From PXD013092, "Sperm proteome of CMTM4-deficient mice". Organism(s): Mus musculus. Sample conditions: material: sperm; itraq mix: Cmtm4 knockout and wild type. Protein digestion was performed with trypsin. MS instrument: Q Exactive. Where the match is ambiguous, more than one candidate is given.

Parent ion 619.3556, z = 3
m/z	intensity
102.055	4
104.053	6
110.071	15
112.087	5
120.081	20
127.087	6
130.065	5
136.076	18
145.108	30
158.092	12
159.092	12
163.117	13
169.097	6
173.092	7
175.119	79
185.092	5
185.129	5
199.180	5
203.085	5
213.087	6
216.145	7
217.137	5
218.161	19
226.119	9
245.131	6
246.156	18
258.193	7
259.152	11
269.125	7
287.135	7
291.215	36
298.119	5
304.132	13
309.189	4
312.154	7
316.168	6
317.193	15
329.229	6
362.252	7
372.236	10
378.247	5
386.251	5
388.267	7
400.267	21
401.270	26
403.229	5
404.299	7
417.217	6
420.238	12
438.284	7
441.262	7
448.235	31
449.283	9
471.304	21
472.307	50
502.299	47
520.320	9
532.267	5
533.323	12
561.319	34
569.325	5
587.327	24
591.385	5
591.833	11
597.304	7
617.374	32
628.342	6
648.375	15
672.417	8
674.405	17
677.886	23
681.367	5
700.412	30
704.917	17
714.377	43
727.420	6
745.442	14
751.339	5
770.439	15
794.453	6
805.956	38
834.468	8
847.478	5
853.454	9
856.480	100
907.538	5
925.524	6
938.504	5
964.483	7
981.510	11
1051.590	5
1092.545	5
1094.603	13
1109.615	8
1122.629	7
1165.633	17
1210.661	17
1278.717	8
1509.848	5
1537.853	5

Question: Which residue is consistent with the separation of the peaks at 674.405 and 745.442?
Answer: The distance between the peaks is 71.037, which fits the residue mass of alanine (A), 71.037.

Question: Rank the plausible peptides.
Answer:
1. [iTRAQ4plex]-TAMLLALQRPDVVER, probability 0.99

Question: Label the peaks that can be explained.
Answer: 102.055 (immonium E); 104.053 (immonium M); 112.087 (immonium R-NH3); 145.108 (cleaved tag); 158.092 (y1-NH3); 175.119 (y1); 218.161 (a1); 246.156 (b1); 287.135 (y2-NH3); 312.154 (int PDV); 316.168 (int AML); 317.193 (b2); 403.229 (y3); 420.238 (a3); 448.235 (b3); 502.299 (y4); 533.323 (a4); 561.319 (b4); 591.833 (y10 2+); 648.375 (y11 2+); 674.405 (b5); 677.886 (b11 2+); 704.917 (y12 2+); 714.377 (y6); 727.420 (b12 2+); 745.442 (b6); 770.439 (y13 2+); 805.956 (y14 2+); 853.454 (y7-NH3); 981.510 (y8-NH3); 1094.603 (y9-NH3); 1165.633 (y10-NH3); 1278.717 (y11-NH3)